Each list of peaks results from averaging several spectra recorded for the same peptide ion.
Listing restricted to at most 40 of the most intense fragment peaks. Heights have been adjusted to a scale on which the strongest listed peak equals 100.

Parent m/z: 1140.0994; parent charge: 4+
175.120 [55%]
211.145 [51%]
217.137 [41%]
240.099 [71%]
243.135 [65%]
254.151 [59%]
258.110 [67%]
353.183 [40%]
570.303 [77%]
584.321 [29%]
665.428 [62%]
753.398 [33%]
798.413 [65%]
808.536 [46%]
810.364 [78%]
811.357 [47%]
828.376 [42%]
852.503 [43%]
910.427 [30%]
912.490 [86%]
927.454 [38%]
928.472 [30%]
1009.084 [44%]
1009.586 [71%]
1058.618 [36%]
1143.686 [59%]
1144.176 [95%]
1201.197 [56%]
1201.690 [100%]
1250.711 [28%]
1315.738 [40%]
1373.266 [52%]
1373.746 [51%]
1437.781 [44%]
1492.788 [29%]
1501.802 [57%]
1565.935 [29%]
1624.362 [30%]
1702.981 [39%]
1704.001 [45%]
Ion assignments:
y7: 808.536
y15: 1704.001
y15++: 852.503
y19++: 1009.586
y22++ +GLV: 1144.176
y23++ +D: 1201.690
y25++ +EV: 1315.738
y26++ +D: 1373.266
y28++ +EQ: 1501.802
b2 +EQ: 258.110
b7: 828.376
b8 +V: 927.454
y28-H2O++: 1492.788
b2-H2O: 240.099
b3-H2O: 353.183
b7-H2O: 810.364
b7-NH3: 811.357
b8-NH3: 910.427
int. PL: 211.145
int. LE: 243.135
b8 isotope: 928.472
y26++ isotope: 1373.746
Peptide: EQLEDNVVLGTLMLEQDEVDGLVSGAVHTTAN[Deamidated]TIRPPLQLIK
Assignment confidence: 0.60
Also possible: EQLEDNVVLGTLMLEQ[Deamidated]DEVDGLVSGAVHTTANTIRPPLQLIK (prob. 0.20); EQLEDN[Deamidated]VVLGTLMLEQDEVDGLVSGAVHTTANTIRPPLQLIK (prob. 0.10)
From protein: Phosphate acetyltransferase (pta, P0A9M8); Position in protein: 488-529; Taxon: Escherichia coli

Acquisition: The sample under study is from Escherichia coli. Fragmentation | HCD.